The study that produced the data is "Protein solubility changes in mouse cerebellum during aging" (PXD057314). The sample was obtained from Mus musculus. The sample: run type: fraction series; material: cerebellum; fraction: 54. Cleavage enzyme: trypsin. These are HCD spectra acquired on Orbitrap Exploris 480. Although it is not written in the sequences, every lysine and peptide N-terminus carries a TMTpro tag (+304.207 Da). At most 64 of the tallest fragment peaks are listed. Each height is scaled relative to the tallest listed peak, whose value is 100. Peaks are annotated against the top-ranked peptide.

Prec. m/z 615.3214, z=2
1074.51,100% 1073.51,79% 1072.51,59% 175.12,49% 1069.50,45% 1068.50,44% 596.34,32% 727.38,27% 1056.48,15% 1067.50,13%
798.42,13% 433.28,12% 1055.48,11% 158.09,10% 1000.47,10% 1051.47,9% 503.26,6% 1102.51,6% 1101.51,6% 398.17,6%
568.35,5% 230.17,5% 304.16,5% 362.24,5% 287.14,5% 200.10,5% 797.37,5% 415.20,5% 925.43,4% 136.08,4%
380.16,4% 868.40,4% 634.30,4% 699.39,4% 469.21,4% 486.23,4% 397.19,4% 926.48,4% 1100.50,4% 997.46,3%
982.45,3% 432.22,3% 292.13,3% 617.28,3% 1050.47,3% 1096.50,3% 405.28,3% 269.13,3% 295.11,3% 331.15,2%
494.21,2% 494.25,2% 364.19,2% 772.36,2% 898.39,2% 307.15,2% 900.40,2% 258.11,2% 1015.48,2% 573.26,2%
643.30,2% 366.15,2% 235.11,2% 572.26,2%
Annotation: 136.08 = immonium Y; 158.09 = y1-NH3; 175.12 = y1; 287.14 = y2-NH3; 304.16 = y2; 331.15 = MAQ internal; 362.24 = b1; 366.15 = AYM internal; 405.28 = a2; 415.20 = y3-NH3; 432.22 = y3; 433.28 = b2; 486.23 = y4-NH3; 494.21 = YMAQ internal; 503.26 = y4; 568.35 = a3; 596.34 = b3; 617.28 = y5-NH3; 634.30 = y5; 699.39 = a4; 727.38 = b4; 797.37 = y6; 798.42 = b5; 868.40 = y7; 926.48 = b6
Candidates: {"GAYMAQER": 0.99}
Mods: only the fixed ones | Molecular formula: C46[13C]7H85N13[15N]2O16S | Calculated monoisotopic mass: 1228.6195 Da | Precursor mass error: +7.1 ppm | Share of listed intensity explained: 31% | Backbone bonds with an ion: 7 of 7 | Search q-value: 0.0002 | Source protein: Proline dehydrogenase 1, mitochondrial (Prodh, Q9WU79) | Residues: 443-450 | Protein's organism: Mus musculus | Precursor neutral mass: 1228.628 Da